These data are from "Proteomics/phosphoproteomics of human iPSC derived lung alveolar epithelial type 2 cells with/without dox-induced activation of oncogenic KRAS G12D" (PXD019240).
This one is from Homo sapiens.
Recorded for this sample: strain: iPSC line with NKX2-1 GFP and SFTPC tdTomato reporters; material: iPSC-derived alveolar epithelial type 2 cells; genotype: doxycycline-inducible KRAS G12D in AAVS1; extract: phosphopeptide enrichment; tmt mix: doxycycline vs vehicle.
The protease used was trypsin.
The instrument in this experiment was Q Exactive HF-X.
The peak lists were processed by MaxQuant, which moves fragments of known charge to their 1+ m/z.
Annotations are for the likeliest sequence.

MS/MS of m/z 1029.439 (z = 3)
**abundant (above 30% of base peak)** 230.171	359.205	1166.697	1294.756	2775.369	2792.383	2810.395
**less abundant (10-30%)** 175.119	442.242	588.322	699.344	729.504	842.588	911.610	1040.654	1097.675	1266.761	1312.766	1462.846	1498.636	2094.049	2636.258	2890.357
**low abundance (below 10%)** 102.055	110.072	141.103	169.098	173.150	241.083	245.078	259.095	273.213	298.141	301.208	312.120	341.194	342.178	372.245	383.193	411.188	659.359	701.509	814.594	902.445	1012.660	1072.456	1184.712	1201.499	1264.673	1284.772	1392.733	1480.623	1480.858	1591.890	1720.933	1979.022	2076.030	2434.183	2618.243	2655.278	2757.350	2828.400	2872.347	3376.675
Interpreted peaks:
mz,ion
175.119,y1 +R
359.205,y3 +PS
301.208,b1 +(tmt)-A
372.245,b2 +A
729.504,b3 +K(tmt)
842.588,b4 +L
341.194,y3-H2O
342.178,y3-NH3
442.242,y4-H3PO4
699.344,y6-H3PO4
1072.456,y9-H3PO4
1201.499,y10-H3PO4
1498.636,y13-H3PO4
911.610,b5-H3PO4
1040.654,b6-H3PO4
1097.675,b7-H3PO4
1264.673,b8-H3PO4
1392.733,b9-H3PO4
273.213,a1
701.509,a3
814.594,a4
298.141,internal PAE
102.055,immonium E
230.171,whole tag
Rank 1: (tmt)-AAK(tmt)LS(ph)EGS(ph)QPAEEEEDQET(ph)PSR (confidence 99%)
Mods: a TMT 6/10/11-plex tag on the N-terminus, a TMT 6/10/11-plex tag on K3, phosphorylation on S5, phosphorylation on S8 and phosphorylation on T19; Calculated monoisotopic mass: 3085.2973 Da; Matched intensity: 38%; From protein: Apoptotic chromatin condensation inducer in the nucleus (ACIN1, Q9UKV3); Observed mass: 3085.295 Da